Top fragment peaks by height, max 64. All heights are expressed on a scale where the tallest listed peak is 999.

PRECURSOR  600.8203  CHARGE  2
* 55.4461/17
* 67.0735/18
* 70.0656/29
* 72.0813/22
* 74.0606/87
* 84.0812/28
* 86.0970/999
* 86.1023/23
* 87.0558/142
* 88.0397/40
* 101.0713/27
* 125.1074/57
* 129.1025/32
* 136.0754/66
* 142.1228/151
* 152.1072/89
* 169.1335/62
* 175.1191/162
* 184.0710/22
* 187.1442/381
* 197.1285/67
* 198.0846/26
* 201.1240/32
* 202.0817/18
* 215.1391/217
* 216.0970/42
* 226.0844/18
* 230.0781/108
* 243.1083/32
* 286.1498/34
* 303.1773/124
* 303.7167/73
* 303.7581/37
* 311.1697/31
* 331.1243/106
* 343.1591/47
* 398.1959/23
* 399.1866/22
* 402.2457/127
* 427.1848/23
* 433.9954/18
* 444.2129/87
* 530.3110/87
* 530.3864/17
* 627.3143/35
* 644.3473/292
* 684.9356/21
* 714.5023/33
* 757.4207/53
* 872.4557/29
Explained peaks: y1 +R = 175.1191; y2 +Q = 303.1773; y3 +V = 402.2457; y5 +NQ = 644.3473; y7 +DI = 872.4557; b2 +LT = 215.1391; b4 +ND = 444.2129; y2-17 = 286.1498; y5-17 = 627.3143; b2-18 = 197.1285; b3-18 = 311.1697; b4-17 = 427.1848; a2 = 187.1442; int. ND-28 = 202.0817; int. TN = 216.0970; int. ND = 230.0781; int. NQ = 243.1083; int. TND = 331.1243; int. NDI = 343.1591; immonium V = 72.0813; immonium T = 74.0606; immonium L/I = 86.0970; immonium N = 87.0558; immonium D = 88.0397; immonium Q = 101.0713
Ranked matches:
1. LTNDINQVQR (99%)
Backbone bonds with an ion: 7 of 9 | Measured neutral mass: 1199.626 Da

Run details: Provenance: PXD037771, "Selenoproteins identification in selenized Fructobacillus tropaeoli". Sample organism: Fructobacillus tropaeoli. Recorded for this sample: strain: CRL 2034; material: cell-free extract; medium: MRSf; time: 24 h growth; extract: size-exclusion chromatography selenium peak fraction, trypsin digest. enzyme=trypsin. Setup: Q Exactive HF, HCD.